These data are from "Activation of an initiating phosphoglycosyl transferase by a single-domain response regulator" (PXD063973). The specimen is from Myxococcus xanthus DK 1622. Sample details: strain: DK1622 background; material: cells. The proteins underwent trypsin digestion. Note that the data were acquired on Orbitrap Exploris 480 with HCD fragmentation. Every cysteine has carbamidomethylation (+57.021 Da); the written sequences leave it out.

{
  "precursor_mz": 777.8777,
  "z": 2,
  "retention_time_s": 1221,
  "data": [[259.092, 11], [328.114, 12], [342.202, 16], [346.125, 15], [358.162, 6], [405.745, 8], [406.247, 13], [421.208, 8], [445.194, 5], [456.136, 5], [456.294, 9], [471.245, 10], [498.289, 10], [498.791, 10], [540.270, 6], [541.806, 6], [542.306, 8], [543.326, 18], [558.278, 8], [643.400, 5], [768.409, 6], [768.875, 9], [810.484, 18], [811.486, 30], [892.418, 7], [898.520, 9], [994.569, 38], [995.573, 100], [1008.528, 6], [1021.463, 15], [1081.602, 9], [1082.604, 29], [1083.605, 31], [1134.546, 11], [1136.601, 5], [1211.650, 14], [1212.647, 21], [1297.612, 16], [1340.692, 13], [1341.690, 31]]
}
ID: EKYIEDTCDLIR
Assignment confidence: 90%
Other candidates: nothing close
Modifications: only the fixed ones
Molecular formula: C66H107N17O24S
Matched intensity: 11%
Bonds covered: 4 of 11
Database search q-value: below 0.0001
Precursor neutral mass: 1553.741 Da
Order not fixed by the main ion series: E1-K2, D6-R12
Annotated peaks:
421.208: b3+
768.875: p-H2O++
892.418: y7+
1021.463: y8+
1134.546: y9+
1297.612: y10+
Probably mixed in: IVEESPSPAVSPALR (2+, m/z 776.42): b3+ 342.202, y4+ 456.294, b4+ 471.245, y5+ 543.326, b5+ 558.278, y8+ 810.484, y10+ 994.569, y11+ 1081.602